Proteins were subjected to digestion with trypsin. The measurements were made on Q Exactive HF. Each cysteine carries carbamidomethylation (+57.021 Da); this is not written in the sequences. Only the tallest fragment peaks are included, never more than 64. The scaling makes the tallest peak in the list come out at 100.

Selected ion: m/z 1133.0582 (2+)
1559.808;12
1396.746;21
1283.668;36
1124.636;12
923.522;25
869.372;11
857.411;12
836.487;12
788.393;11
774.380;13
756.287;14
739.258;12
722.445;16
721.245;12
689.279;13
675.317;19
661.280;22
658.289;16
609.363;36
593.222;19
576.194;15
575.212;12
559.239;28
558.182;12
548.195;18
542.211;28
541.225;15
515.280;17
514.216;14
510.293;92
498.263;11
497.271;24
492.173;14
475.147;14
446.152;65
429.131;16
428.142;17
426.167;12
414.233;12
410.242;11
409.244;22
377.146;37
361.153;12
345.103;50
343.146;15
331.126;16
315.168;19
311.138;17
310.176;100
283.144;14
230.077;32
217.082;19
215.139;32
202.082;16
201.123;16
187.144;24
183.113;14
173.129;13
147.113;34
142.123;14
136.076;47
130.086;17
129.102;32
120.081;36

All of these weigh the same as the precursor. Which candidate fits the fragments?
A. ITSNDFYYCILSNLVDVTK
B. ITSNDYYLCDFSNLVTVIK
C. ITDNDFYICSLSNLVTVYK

Select C (ITDNDFYICSLSNLVTVYK). Matched b and y ion counts: 2 for A, 2 for B and 14 for C.

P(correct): 99%
Fragment assignments: 310.176 = y2, 510.293 = y4, 446.152 = int. TDND, 345.103 = int. DND, 136.076 = imm. Y, 377.146 = int. NDF, 609.363 = y5, 120.081 = imm. F, 1283.668 = y11, 147.113 = y1, 230.077 = int. DN, 129.102 = y1-H2O, 215.139 = b2, 542.211 = b5-NH3, 559.239 = b5, 923.522 = y8, 187.144 = a2, 409.244 = y3, 1396.746 = y12, 315.168 = int. LSN, 217.082 = int. TD, 311.138 = int. FY, 130.086 = y1-NH3, 722.445 = y6, 331.126 = int. TDN, 201.123 = int. SL, 202.082 = int. SN, 343.146 = int. ICS-H2O, 541.225 = b5-H2O, 283.144 = int. FY-CO, 492.173 = int. DNDF, 183.113 = int. SL-H2O, 689.279 = b6-NH3, 173.129 = int. SL-CO, 836.487 = y7, 1559.808 = y13, 426.167 = int. DFY, 361.153 = int. ICS, 414.233 = int. SNLV, 869.372 = b7